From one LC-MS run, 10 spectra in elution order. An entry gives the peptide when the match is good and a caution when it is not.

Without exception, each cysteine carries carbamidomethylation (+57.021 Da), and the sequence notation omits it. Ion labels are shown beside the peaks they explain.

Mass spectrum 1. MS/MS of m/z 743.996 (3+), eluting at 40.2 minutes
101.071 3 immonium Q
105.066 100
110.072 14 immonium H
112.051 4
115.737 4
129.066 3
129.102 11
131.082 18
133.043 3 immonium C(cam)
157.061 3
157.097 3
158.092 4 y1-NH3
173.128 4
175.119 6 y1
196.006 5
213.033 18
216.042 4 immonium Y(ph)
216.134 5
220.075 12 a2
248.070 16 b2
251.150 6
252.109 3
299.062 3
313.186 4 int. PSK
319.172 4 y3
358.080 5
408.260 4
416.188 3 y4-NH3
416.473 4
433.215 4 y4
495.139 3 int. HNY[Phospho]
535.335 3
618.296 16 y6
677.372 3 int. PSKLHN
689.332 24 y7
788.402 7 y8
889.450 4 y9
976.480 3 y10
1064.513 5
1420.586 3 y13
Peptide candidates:
- SCPSKLHNY[Phospho]SSTVAGQNSGR (prob. 80%)
- SCPSKLHNYS[Phospho]STVAGQNSGR (prob. 15%)
Positional isomers that this scan does not fully resolve.
Precursor neutral mass: 2228.966 Da

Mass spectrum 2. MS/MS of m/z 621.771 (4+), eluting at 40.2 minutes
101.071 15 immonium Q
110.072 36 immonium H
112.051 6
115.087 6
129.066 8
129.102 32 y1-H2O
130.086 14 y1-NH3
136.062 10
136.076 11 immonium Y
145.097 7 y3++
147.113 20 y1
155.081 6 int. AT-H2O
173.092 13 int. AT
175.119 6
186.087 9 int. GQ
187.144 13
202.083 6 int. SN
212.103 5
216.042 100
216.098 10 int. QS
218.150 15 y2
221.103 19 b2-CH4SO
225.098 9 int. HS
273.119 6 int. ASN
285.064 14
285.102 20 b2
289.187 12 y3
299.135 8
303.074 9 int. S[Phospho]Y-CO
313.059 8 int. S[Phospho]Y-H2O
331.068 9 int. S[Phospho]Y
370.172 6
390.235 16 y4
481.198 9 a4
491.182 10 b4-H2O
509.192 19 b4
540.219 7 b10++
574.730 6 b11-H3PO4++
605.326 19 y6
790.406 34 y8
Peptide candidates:
- M[Oxidation]HSHPSASNNS[Phospho]YATLGQSQTAAK (prob. 50%)
- M[Oxidation]HSHPSASNNSYAT[Phospho]LGQSQTAAK (prob. 15%)
- M[Oxidation]HSHPSAS[Phospho]NNSYATLGQSQTAAK (prob. 10%)
- M[Oxidation]HSHPSASNNSY[Phospho]ATLGQSQTAAK (prob. 10%)
Positional isomers that this scan does not fully resolve.
Precursor neutral mass: 2483.055 Da

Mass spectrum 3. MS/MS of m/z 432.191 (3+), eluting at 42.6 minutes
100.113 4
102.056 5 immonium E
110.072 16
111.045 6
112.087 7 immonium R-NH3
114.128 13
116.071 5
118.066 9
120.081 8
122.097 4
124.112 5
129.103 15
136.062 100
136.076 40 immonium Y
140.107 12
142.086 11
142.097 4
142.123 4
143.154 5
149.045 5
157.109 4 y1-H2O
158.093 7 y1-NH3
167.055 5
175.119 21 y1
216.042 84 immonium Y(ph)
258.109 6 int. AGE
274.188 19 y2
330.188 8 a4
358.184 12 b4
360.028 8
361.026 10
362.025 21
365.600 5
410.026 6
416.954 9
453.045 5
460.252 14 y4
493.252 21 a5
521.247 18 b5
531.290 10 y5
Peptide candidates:
- RGGSYY[Phospho]AGEVR (prob. 95%)
Mods: phosphorylation on Y6
Bond coverage: 6 of 10
Precursor neutral mass: 1293.551 Da
Residues the ladder does not order: R1-S4, G8-E9

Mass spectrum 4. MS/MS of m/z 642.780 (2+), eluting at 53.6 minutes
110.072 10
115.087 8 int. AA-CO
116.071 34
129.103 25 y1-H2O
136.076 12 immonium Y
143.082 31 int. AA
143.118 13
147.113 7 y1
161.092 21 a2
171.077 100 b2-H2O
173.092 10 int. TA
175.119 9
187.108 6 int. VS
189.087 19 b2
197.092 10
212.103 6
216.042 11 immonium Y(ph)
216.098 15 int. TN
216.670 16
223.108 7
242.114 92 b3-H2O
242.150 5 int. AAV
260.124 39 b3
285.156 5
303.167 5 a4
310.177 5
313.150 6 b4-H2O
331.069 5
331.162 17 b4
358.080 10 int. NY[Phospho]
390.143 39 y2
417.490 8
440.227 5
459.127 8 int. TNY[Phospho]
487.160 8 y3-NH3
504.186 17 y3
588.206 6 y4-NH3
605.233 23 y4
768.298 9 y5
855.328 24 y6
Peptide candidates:
- STAAVSYTNY[Phospho]K (prob. 99%)
Mods: phosphorylation on Y10
Bond coverage: 9 of 10
Precursor neutral mass: 1283.545 Da
Residues the ladder does not order: S1-T2

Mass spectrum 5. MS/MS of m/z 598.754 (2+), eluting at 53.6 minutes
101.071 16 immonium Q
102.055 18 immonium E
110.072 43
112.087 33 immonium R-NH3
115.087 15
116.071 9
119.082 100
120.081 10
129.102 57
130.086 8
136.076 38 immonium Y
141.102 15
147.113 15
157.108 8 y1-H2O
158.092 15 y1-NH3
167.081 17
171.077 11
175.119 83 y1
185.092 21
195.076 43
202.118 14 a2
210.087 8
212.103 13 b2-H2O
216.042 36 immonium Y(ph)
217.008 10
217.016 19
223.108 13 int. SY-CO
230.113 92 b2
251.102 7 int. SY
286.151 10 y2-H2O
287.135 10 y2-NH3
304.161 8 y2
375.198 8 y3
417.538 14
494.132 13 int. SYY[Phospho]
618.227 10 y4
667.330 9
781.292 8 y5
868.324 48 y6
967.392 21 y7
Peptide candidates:
- TQVSYY[Phospho]AER (prob. 90%)
- TQVSY[Phospho]YAER (prob. 5%)
Positional isomers that this scan does not fully resolve.
Mods: phosphorylation on Y6
Bond coverage: 7 of 8
Precursor neutral mass: 1195.493 Da
Residues the ladder does not order: T1-Q2

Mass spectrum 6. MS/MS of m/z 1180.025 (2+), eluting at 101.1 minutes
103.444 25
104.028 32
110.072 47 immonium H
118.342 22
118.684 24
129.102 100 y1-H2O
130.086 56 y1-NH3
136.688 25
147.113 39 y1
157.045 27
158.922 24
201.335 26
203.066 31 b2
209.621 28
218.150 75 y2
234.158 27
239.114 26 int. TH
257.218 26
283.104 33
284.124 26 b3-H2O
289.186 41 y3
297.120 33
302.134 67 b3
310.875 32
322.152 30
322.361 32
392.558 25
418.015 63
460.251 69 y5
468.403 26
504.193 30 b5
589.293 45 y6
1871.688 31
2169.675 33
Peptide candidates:
- SDVSDISTHT[Phospho]VTYGNIEGNAAK (prob. 45%)
- SDVSDISTHTVT[Phospho]YGNIEGNAAK (prob. 15%)
- SDVSDIST[Phospho]HTVTYGNIEGNAAK (prob. 10%)
- SDVSDISTHTVTY[Phospho]GNIEGNAAK (prob. 10%)
Positional isomers that this scan does not fully resolve.
Precursor neutral mass: 2358.035 Da

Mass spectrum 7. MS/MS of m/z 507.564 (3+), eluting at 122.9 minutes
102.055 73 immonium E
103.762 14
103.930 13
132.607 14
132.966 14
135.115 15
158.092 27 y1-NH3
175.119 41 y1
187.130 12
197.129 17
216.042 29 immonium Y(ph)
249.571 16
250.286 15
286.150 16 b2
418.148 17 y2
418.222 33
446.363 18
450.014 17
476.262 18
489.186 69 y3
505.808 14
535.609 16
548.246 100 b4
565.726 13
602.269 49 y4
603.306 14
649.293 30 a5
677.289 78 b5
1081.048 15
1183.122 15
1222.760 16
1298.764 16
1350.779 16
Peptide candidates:
- REFDEIELAY[Phospho]R (prob. 99%)
Mods: phosphorylation on Y10
Bond coverage: 7 of 10
Precursor neutral mass: 1519.670 Da
Residues the ladder does not order: R1-E2, F3-D4, I6-E7

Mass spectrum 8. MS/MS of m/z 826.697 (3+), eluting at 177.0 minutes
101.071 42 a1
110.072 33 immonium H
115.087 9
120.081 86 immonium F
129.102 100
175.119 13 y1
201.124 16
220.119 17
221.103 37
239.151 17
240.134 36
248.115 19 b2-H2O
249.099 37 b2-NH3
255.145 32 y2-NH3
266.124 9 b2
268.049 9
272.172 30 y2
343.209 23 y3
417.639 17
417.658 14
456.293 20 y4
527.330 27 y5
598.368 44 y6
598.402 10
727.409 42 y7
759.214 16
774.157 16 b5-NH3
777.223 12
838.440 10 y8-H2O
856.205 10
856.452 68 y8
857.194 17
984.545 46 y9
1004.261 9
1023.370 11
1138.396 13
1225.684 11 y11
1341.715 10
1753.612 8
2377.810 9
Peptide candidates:
- QHS[Phospho]Y[Phospho]DTFVDLQKEEAALAPR (prob. 60%)
- QHSY[Phospho]DT[Phospho]FVDLQKEEAALAPR (prob. 35%)
- QHS[Phospho]YDT[Phospho]FVDLQKEEAALAPR (prob. 5%)
Positional isomers that this scan does not fully resolve.
Precursor neutral mass: 2477.069 Da

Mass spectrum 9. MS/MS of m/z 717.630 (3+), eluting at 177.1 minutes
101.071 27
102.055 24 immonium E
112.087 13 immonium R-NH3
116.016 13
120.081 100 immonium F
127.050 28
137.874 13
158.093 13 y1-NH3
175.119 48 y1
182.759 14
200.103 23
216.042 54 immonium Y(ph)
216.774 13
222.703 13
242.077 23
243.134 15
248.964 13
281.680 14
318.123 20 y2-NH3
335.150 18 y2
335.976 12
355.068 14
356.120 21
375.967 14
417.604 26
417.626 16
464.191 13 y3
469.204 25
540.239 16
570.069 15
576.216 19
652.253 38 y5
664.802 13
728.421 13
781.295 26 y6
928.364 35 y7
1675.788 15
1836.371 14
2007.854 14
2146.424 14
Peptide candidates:
- THNSALEY[Phospho]NIFEGMECR (prob. 65%)
- T[Phospho]HNSALEYNIFEGMECR (prob. 15%)
- THNS[Phospho]ALEYNIFEGMECR (prob. 10%)
Positional isomers that this scan does not fully resolve.
Precursor neutral mass: 2149.868 Da

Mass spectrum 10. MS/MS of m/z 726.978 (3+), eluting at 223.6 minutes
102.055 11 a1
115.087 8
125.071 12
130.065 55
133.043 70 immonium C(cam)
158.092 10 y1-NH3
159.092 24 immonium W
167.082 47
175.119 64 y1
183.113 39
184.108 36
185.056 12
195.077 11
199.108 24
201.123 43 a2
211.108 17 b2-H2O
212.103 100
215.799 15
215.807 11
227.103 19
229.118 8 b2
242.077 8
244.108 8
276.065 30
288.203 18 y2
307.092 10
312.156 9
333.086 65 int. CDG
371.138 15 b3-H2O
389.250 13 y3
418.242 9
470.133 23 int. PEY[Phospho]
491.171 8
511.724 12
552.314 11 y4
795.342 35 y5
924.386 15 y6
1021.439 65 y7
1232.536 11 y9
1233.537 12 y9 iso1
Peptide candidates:
- EVCDGWSLPNPEY[Phospho]YTLR (prob. 95%)
Mods: phosphorylation on Y13
Bond coverage: 9 of 16
Precursor neutral mass: 2177.912 Da
Residues the ladder does not order: E1-V2, C3-L8, P9-N10

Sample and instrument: Species of origin: Mus musculus. Digestion enzyme: trypsin. Fragmented by HCD.